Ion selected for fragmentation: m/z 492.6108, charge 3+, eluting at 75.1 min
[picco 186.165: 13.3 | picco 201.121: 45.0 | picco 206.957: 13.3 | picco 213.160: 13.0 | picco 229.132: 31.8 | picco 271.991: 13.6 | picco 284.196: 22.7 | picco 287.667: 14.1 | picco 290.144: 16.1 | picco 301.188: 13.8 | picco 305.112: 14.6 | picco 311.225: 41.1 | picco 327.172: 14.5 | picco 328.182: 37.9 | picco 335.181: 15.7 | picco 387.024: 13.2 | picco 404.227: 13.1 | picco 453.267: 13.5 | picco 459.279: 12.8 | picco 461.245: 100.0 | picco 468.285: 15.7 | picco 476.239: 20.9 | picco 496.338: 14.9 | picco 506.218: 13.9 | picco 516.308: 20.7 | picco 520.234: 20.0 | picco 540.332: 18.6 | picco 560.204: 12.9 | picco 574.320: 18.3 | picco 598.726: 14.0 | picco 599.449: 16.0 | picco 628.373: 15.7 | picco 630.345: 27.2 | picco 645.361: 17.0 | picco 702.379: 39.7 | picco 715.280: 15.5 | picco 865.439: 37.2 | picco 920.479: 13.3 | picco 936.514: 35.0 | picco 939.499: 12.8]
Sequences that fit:
1. DIVLVAYGALGTQR [99%]
Mods: none
Chemical formula: C66H110N18O20
Matched intensity: 42%
Cleavages seen: 8 of 13
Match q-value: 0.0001
Measured neutral mass: 1474.811 Da
Order not shown by the fragments: D1-V3, L4-V5, T12-R14
Peak annotations: a2 = 201.121 | int(LVA) = 284.196 | y5(2+) = 287.667 | b3 = 328.182 | y3 = 404.227 | y4 = 461.245 | b5 = 540.332 | y5 = 574.320 | y6 = 645.361 | y7 = 702.379 | y8 = 865.439

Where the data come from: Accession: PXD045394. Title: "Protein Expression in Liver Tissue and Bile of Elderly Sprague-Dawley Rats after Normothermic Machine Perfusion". Taxonomy: Rattus norvegicus. The sample: strain: Sprague-Dawley; material: liver tissue. Proteins were proteolysed with trypsin. Acquired on impact II.